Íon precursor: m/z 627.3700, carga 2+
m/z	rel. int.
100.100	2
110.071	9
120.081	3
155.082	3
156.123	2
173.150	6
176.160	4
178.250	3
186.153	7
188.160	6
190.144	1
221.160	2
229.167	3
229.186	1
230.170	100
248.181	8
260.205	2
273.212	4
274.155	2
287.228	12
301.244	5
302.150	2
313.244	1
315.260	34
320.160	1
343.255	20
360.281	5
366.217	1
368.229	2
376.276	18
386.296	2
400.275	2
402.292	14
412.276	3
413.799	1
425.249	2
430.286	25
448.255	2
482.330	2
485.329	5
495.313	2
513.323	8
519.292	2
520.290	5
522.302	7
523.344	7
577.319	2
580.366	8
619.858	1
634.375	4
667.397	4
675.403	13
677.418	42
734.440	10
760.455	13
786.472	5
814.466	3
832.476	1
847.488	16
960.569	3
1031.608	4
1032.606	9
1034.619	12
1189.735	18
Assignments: 376.28 [y1], 523.34 [y2], 580.37 [y3], 677.42 [y4], 343.26 [b1], 430.29 [b2], 577.32 [b3], 760.46 [y5-CH4SO], 847.49 [y6-CH4SO], 412.28 [b2-H2O], 513.32 [b3-CH4SO], 667.40 [b5-CH4SO], 814.47 [b6-CH4SO], 315.26 [a1], 402.29 [a2], 302.15 [int. PGF], 120.08 [immonium F], 230.17 [tag ion]
Likeliest peptide: (tmt)-ISM(ox)PGFK(tmt) (99%)
Mods: a TMT 6/10/11-plex tag on the N-terminus, oxidation on M3 and a TMT 6/10/11-plex tag on K7 | Explained intensity: 61% | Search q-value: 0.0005 | Protein: Neuroblast differentiation-associated protein AHNAK (AHNAK, Q09666)

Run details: Organism of origin: Homo sapiens. Experimental condition: material: secretome (cell culture supernatant). Cleaved with trypsin. Instrument: Q Exactive.